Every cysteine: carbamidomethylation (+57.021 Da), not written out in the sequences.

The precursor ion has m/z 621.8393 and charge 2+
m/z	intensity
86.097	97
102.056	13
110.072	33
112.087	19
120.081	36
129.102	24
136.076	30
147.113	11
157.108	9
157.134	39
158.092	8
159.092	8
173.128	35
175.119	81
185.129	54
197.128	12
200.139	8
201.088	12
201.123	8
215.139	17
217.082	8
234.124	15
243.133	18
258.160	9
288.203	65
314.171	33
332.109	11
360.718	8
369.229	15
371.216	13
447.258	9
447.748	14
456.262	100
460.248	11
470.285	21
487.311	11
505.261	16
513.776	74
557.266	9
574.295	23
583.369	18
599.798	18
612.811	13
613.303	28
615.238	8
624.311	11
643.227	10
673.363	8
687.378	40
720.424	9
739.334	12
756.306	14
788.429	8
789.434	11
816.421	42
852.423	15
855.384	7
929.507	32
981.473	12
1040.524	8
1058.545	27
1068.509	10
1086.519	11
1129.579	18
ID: IAELELNGDLR
Certainty: very high
Not ruled out: none close
Formula: C53H91N15O19; Theoretical neutral mass: 1241.6616 Da; Mass error: +2.0 ppm; Bond coverage: 9 of 10; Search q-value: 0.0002; Residues whose order the peaks leave open: G8-D9
What each peak is: 86.097 = L/I immonium, 102.056 = E immonium, 112.087 = R-NH3 immonium, 157.108 = y1-H2O, 157.134 = a2, 158.092 = y1-NH3, 175.119 = y1, 185.129 = b2, 201.088 = internal AE, 215.139 = internal EL-CO, 243.133 = internal EL, 288.203 = y2, 314.171 = b3, 460.248 = y4, 557.266 = y5-NH3, 574.295 = y5, 687.378 = y6, 816.421 = y7, 929.507 = y8, 1058.545 = y9, 1129.579 = y10

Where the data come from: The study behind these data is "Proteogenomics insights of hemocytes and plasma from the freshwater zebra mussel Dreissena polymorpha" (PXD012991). This sample is of Dreissena polymorpha origin. Digest: trypsin. The instrument was Q Exactive.